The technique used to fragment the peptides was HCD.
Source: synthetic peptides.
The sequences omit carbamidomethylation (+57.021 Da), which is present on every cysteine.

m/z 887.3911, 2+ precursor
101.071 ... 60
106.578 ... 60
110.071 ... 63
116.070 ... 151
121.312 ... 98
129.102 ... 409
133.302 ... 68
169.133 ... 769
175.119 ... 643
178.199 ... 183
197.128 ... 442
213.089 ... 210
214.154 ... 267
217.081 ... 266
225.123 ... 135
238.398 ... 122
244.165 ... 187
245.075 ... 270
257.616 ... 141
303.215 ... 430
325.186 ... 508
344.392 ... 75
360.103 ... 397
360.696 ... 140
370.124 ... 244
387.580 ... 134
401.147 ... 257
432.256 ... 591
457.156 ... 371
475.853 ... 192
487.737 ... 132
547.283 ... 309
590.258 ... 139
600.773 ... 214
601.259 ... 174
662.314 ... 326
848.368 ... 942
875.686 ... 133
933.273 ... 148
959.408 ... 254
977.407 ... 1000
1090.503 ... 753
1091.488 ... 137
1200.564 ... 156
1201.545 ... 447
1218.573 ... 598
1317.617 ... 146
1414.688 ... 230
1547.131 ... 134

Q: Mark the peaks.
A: y1 +R (175.119) | y2 +K (303.215) | y3 +E (432.256) | y4 +D (547.283) | y5 +D (662.314) | y7 +GE (848.368) | y8 +E (977.407) | y9 +I (1090.503) | y10 +Q (1218.573) | y11 +V (1317.617) | y12 +P (1414.688) | b2 +DE (245.075) | b3 +D (360.103) | b4 +P (457.156) | y8-H2O (959.408) | y10-H2O (1200.564) | y10-NH3 (1201.545) | y10-H2O^2 (600.773) | y10-NH3^2 (601.259) | a2 (217.081) | int PV-CO (169.133) | int PV (197.128) | int DP (213.089) | int PVQ (325.186) | immonium Q (101.071)

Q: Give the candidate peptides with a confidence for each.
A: {"DEDPVQIEGEDDEKR": 0.99}

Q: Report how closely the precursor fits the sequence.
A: Theory gives m/z 887.3923; the error is then -1.4 ppm.